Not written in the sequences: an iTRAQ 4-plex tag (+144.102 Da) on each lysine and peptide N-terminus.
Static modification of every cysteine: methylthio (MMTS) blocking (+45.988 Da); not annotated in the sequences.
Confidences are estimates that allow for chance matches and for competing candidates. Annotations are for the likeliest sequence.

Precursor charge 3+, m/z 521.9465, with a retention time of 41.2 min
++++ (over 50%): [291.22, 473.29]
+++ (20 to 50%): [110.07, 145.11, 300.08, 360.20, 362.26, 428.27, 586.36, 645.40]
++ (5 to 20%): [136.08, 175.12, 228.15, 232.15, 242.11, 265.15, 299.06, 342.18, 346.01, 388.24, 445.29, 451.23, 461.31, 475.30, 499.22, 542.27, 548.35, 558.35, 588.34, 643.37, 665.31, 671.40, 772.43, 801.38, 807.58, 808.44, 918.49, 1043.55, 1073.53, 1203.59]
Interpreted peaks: 291.22 y1 | 473.29 b3 | 428.27 y2 | 360.20 b2 | 586.36 b4 | 110.07 imm(H) | 445.29 a3 | 1073.53 y8-H2O | 136.08 imm(Y) | 232.15 b1 | 342.18 b2-H2O
Peptide call: SQLLYDNGTHK (secure)
Chemical formula: C63[13C]6H110N18[15N]2O21 | Monoisotopic mass: 1562.8296 Da | Precursor error: -7.6 ppm | Matched intensity: 47% | Protein's organism: Acidithiobacillus ferrooxidans

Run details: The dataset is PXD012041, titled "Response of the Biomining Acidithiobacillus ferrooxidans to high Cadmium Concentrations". Source species: Acidithiobacillus ferrooxidans ATCC 53993. Experimental condition: strain: ATCC 53993; material: cells; itraq mix: control (114), adapted to 100 mM CdSO4 (115), 60 min shock in 75 mM CdSO4 (116). Proteins were proteolysed with trypsin. Mass spectrometer used: TripleTOF 5600.